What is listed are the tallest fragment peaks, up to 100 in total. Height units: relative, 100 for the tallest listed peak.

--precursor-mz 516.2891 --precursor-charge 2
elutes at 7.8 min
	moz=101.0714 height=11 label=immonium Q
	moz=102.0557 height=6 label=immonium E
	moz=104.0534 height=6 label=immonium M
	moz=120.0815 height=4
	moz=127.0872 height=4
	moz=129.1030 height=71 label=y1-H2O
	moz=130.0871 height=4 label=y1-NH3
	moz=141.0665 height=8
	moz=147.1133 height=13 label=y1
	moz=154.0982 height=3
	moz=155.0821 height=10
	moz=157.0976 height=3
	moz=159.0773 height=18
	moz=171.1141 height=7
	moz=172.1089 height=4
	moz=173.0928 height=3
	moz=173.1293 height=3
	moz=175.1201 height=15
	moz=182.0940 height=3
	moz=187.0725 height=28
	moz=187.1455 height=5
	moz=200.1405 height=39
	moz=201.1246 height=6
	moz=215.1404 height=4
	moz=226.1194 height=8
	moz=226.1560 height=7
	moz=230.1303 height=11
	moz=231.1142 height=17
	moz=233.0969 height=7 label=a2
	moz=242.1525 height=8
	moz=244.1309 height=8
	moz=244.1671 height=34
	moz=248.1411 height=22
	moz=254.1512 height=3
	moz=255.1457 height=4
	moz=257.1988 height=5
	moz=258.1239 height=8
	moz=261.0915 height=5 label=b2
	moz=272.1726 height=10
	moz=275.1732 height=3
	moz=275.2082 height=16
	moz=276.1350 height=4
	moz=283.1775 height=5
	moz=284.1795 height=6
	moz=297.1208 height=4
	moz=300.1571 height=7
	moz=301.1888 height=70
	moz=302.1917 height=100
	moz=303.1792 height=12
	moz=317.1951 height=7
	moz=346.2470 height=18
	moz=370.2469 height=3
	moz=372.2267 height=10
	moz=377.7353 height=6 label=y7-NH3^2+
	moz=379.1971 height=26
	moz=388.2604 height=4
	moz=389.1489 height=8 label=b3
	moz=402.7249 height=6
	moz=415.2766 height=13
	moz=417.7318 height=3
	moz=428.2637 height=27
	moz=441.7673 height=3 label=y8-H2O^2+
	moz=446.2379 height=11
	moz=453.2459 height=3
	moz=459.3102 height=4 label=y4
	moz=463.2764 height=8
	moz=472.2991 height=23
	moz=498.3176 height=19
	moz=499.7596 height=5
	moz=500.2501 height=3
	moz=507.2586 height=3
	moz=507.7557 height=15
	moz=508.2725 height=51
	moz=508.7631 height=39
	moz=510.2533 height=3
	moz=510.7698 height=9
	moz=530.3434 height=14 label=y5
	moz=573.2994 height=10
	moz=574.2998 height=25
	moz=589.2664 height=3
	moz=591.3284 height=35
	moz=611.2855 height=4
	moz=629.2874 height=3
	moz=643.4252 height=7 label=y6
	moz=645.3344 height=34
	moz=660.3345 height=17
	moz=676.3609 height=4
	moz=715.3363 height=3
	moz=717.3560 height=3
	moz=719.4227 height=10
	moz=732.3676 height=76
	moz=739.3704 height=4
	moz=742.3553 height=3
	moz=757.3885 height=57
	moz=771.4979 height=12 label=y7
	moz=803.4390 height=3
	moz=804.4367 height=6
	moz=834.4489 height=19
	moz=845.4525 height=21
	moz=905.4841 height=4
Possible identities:
#1 MEQIAGVRK (confidence 90%)
Elemental formula: C43H78N14O13S; Explained intensity: 13%; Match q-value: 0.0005; Protein: Conserved domain protein (DEACI_1079, A0A8S0XAX0); Position in protein: 21-29; Species: Acididesulfobacillus acetoxydans; Neutral mass: 1030.564 Da
Apparently also in the isolation window: GELSAQEAAR [z=2] - 175.1201 (y1) | 187.0725 (b2) | 300.1571 (b3) | 317.1951 (y3) | 446.2379 (y4) | 574.2998 (y5) | 645.3344 (y6) | 732.3676 (y7) | 845.4525 (y8)

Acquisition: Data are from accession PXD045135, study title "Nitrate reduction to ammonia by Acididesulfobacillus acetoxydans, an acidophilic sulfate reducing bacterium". Taxon: Acididesulfobacillus acetoxydans. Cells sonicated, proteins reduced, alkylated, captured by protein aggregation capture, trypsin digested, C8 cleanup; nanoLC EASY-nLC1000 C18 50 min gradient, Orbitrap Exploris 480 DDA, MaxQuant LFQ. Experimental condition: strain: DSM 29876; material: cells; medium: anoxic basal medium with glycerol and yeast extract; time: mid-exponential phase; treatment: nitrate as electron acceptor (20 mM nitrate). Digested with trypsin. MS instrument: Orbitrap Exploris 480 | fragmentation: HCD.